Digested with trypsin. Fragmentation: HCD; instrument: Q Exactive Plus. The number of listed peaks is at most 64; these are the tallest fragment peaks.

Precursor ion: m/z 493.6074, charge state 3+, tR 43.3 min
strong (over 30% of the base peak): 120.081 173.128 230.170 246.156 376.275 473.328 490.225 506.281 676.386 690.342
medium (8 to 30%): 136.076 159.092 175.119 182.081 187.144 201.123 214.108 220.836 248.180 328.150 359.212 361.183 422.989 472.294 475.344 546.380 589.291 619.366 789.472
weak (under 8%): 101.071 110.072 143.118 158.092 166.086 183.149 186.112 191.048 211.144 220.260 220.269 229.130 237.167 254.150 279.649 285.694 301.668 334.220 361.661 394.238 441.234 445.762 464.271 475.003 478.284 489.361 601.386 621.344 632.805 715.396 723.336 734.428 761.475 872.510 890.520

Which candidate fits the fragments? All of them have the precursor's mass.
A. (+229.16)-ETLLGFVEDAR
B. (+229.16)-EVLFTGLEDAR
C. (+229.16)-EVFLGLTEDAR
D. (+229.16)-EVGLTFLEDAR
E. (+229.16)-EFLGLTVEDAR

E, peptide (+229.16)-EFLGLTVEDAR.

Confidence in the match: near certain, 99%
Marked peaks: imm F (120.081), y1-NH3 (158.092), internal TV-CO (173.128), y1 (175.119), internal TV (201.123), y2-NH3 (229.130), cleaved tag (230.170), y2 (246.156), b1 (359.212), y3 (361.183), a2 (478.284), y4 (490.225), b2 (506.281), y5 (589.291), b3 (619.366), b4 (676.386), y6 (690.342), a5 (761.475), b5 (789.472), b6-H2O (872.510), b6 (890.520)